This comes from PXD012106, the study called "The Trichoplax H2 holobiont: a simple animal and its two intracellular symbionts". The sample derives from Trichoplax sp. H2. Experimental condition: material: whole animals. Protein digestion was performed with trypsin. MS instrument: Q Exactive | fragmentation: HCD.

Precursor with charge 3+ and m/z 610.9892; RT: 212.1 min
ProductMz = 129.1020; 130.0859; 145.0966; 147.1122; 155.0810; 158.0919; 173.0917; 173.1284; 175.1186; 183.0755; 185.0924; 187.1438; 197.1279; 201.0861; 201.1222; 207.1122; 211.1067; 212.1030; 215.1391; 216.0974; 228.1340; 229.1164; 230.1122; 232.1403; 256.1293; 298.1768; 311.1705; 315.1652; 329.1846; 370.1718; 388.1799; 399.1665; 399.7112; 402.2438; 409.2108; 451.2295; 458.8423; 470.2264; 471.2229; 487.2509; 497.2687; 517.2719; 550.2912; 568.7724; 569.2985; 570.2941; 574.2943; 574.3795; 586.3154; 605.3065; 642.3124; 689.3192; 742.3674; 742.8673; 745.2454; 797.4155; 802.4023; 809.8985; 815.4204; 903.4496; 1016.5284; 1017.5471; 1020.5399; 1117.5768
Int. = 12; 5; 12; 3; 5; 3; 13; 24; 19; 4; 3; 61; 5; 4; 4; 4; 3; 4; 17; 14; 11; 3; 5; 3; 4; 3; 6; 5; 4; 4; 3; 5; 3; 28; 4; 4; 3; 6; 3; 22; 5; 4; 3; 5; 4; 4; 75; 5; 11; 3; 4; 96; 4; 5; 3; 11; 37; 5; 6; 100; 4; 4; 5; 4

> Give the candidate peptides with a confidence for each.
  ATTNVVQTITIDGDNIR (confidence 0.99)

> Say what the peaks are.
a2 at 145.0966, b2-H2O at 155.0810, y1-NH3 at 158.0919, b2 at 173.0917, y1 at 175.1186, TI-CO internal at 187.1438, TI-H2O internal at 197.1279, ID-CO internal at 201.1222, QT-H2O internal at 212.1030, TI internal at 215.1391, TN internal at 216.0974, VQ internal at 228.1340, ID internal at 229.1164, QT internal at 230.1122, b3-H2O at 256.1293, TNV internal at 315.1652, b4-H2O at 370.1718, b4 at 388.1799, y3 at 402.2438, b5-NH3 at 470.2264, b5 at 487.2509, y4 at 517.2719, y10-H2O++ at 550.2912, b6-NH3 at 569.2985, y5 at 574.2943, b6 at 586.3154, precursor-NH3+++ at 605.3065, y6 at 689.3192, b8-H2O at 797.4155, y7 at 802.4023, b8 at 815.4204, y8 at 903.4496, y9 at 1016.5284, y10 at 1117.5768

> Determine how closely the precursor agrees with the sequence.
Calculated m/z: 610.9900; error: -1.4 ppm.

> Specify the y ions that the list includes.
y1, y3, y4, y5, y6, y7, y8, y9 and y10.

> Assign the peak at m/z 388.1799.
The ion b4 gives the peak at m/z 388.1799; it corresponds to the first 4 residues (ATTN), charge 1+.

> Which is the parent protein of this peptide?
Lipocalin/cytosolic fatty-acid binding domain-containing protein (TRIADDRAFT_64164, B3S4H0, Trichoplax adhaerens), residues 27 to 43.